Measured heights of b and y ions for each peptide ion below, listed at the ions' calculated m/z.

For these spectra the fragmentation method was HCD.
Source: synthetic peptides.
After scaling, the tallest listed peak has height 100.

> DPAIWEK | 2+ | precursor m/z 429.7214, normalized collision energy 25
372.208	100 = y6++
646.356	91 = y5
462.235	52 = y3
575.319	45 = y4
284.124	41 = b3
213.087	28 = b2
147.113	14 = y1
276.155	14 = y2
397.208	8 = b4
743.409	6 = y6
583.287	2 = b5
712.330	2 = b6

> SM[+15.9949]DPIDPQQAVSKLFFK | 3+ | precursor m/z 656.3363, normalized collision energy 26
809.454	100 = y14++
866.967	80 = y15++
646.872	44 = y11++
235.075	37 = b2
350.102	36 = b3
704.385	16 = y12++
675.265	9 = b6
1292.736	8 = y11
760.927	6 = y13++
769.461	6 = y6
939.566	6 = y8
294.181	5 = y2
868.529	5 = y7
1067.625	4 = y9
147.113	3 = y1
441.250	3 = y3
560.238	3 = b5
554.334	2 = y4
900.377	2 = b8
1407.763	2 = y12
534.316	1 = y9++

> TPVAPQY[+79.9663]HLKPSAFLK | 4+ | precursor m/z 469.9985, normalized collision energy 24
503.594	100 = y12+++
592.646	61 = y15+++
527.273	60 = y13+++
754.887	60 = y12++
560.295	24 = y14+++
790.405	22 = y13++
331.697	21 = y6++
662.387	19 = y6
199.108	18 = b2
147.113	11 = y1
642.331	11 = y10++
369.213	9 = b4
298.176	8 = b3
520.816	8 = y9++
809.395	5 = b14++
608.300	4 = b10++
706.360	4 = y11++
452.287	3 = y8++
260.197	2 = y2
428.556	2 = y10+++
565.334	2 = y5
577.627	2 = b15+++
594.325	2 = b6
839.939	2 = y14++
478.302	1 = y4

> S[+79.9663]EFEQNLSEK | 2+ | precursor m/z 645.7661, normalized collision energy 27
847.416	100 = y7
994.484	41 = y8
718.373	38 = y6
363.187	33 = y3
497.746	22 = y8++
590.314	22 = y5
147.113	10 = y1
444.117	10 = b3
476.271	9 = y4
276.155	7 = y2
297.048	7 = b2
1123.527	4 = y9

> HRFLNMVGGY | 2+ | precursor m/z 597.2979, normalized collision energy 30
400.205	100 = b6++
799.403	66 = b6
182.081	61 = y1
334.685	43 = b5++
898.472	39 = b7
668.363	38 = b5
449.739	33 = b7++
239.103	32 = y2
478.250	27 = b8++
296.124	24 = y3
506.761	20 = b9++
955.493	18 = b8
1012.515	14 = b9
554.320	10 = b4
294.167	9 = b2
395.193	9 = y4
441.236	8 = b3
1056.530	5 = y9
526.233	2 = y5

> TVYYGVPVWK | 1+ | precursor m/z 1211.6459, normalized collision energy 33
529.313	100 = y4
333.192	40 = y2
584.271	8 = b5
364.187	7 = b3
685.403	6 = y6
201.123	5 = b2
848.466	5 = y7
683.340	4 = b6
1011.530	4 = y8
432.261	3 = y3
628.382	3 = y5
147.113	2 = y1
780.393	2 = b7
527.250	1 = b4

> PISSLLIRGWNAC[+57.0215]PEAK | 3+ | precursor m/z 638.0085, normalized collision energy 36
851.441	100 = y15++
444.245	92 = y4
218.150	86 = y2
211.144	41 = b2
147.113	39 = y1
907.983	29 = y16++
604.276	18 = y5
807.925	15 = y14++
298.176	13 = b3
764.409	12 = y13++
707.867	11 = y12++
789.356	9 = y7
1032.457	9 = y9
347.193	8 = y3
1301.642	5 = y11
619.356	4 = b11++
675.313	4 = y6
385.208	3 = b4
594.783	3 = y10++